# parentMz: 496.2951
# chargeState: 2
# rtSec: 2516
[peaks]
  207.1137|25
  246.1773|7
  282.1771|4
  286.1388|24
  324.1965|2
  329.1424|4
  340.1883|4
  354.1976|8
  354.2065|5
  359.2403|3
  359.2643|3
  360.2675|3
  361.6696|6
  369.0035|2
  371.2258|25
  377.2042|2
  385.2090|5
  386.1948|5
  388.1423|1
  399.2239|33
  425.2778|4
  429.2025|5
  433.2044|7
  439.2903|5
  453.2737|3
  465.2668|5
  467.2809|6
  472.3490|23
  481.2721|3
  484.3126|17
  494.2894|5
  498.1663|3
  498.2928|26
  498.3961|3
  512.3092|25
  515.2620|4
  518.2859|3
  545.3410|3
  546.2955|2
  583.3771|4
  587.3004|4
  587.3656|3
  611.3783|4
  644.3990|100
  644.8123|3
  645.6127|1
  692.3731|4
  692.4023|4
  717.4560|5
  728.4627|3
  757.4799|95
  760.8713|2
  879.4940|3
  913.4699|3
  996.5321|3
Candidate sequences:
1. SFLGDILVK, probability 99%
Calculated mass: 990.5750 Da | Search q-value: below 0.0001 | Protein match: Leucine-responsive regulatory family protein PutR (putR, A0A0H3C6G2) | Location: 123-131 | Order not fixed by the main ion series: S1-F2, V8-K9
Peaks accounted for: 644.3990 is y6, 757.4799 is y7, 399.2239 is internal LGDI, 207.1137 is a2, 286.1388 is internal LGD, 472.3490 is y4, 433.2044 is internal FLGD, 246.1773 is y2, 359.2643 is y3, 587.3656 is y5

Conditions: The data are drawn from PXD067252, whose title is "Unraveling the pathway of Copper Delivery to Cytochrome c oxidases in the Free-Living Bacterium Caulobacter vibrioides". Taxonomy: Caulobacter vibrioides NA1000. Experimental condition: strain: NA1000; material: whole cells. Enzyme: trypsin. Mass spectrometer: timsTOF Pro.